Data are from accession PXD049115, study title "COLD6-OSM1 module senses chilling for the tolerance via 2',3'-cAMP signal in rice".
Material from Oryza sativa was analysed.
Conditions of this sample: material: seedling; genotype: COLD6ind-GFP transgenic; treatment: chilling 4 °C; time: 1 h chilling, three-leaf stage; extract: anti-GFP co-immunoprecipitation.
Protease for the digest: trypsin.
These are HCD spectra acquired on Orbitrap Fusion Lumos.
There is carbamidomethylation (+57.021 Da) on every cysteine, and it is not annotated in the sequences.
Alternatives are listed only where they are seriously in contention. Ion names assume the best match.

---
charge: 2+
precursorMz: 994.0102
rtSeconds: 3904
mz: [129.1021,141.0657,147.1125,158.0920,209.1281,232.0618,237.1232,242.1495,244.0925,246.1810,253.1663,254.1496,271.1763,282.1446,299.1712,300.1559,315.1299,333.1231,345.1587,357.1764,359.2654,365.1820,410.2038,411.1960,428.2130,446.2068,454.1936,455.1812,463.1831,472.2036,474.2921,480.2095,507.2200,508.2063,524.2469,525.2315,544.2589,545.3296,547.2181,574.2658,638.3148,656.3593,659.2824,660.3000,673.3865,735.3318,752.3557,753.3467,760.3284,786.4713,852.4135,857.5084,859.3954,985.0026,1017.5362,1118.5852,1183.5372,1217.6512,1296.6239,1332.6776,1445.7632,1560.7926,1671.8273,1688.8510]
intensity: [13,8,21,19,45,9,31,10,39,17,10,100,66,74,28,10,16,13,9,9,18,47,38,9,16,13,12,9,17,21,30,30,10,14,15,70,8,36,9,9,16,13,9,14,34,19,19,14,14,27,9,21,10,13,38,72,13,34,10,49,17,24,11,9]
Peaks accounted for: no assignments
Top candidate: no peptide assigned
Neutral mass: 1986.006 Da